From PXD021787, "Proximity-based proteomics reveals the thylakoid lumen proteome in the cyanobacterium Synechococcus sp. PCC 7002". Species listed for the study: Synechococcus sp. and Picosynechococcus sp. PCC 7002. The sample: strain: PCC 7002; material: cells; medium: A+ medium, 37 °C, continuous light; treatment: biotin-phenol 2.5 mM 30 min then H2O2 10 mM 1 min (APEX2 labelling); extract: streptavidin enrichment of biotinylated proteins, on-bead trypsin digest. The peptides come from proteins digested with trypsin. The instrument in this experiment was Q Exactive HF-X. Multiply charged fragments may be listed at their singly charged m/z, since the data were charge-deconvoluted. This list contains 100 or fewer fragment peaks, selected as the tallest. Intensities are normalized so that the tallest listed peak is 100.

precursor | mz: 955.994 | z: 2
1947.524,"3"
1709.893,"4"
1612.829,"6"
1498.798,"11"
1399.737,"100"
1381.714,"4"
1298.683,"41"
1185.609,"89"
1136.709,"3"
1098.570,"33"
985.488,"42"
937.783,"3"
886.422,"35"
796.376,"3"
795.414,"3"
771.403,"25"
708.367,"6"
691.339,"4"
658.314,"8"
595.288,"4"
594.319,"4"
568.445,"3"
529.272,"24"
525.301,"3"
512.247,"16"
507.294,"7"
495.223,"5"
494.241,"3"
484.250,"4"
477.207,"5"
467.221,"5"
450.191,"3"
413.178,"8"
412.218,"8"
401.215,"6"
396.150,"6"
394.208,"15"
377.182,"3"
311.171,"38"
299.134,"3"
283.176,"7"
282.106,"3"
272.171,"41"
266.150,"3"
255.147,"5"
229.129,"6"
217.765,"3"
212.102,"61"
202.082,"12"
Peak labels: 202.082 is b2, 212.102 is internal NP, 255.147 is y2-NH3, 272.171 is y2, 282.106 is b3-NH3, 299.134 is b3, 311.171 is internal PNV, 396.150 is b4-NH3, 401.215 is y3, 412.218 is internal PNVT, 413.178 is b4, 484.250 is y9-H2O^2+, 494.241 is b5-H2O, 495.223 is b5-NH3, 512.247 is b5, 525.301 is internal PNVTL, 529.272 is y5, 595.288 is b6-H2O, 658.314 is y6, 708.367 is b7-H2O, 771.403 is y7, 795.414 is b8-H2O, 796.376 is b8-NH3, 886.422 is y8, 985.488 is y9, 1098.570 is y10, 1185.609 is y11, 1298.683 is y12, 1381.714 is y13-H2O, 1399.737 is y13, 1498.798 is y14, 1612.829 is y15, 1709.893 is y16
Assignment: SNPNVTLSLVDLEGAEPR [secure]
Calculated monoisotopic mass: 1909.9745 Da | Precursor neutral mass: 1909.973 Da